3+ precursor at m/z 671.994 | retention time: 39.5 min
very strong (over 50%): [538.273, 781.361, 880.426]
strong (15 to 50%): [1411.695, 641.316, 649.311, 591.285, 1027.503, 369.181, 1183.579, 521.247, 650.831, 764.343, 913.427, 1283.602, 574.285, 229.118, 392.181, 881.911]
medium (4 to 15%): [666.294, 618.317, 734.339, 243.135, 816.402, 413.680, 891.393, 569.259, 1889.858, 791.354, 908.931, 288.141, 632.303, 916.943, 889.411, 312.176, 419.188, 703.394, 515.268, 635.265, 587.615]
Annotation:
312.176	y2
538.273	y4
781.361	y6
880.426	y7
1027.503	y8
1183.579	y10
1411.695	y12
587.615	y15+++
369.181	b4
521.247	y4-NH3
649.311	y5-H2O
764.343	y6-NH3
229.118	LD internal
392.181	YLD internal
Top candidate: GPVDAYLDGVFVNEPEHR
Conf.: 90%
Mods: none | Calculated monoisotopic mass: 2012.9592 Da | Matched intensity: 57% | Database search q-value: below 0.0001 | Organism: Caulobacter vibrioides | Measured neutral mass: 2012.960 Da | Order not fixed by the main ion series: G1-V3, A5-Y6, L7-D8, G9-V10, N13-E14, P15-E16, H17-R18

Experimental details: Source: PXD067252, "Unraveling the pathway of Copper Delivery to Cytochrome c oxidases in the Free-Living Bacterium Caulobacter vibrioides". This one is from Caulobacter vibrioides NA1000. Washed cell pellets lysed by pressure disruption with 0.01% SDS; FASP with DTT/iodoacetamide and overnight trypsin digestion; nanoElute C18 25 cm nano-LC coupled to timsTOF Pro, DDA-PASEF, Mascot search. The sample: strain: NA1000; material: whole cells. Proteolysis: trypsin. Tandem mass spectra were obtained on timsTOF Pro.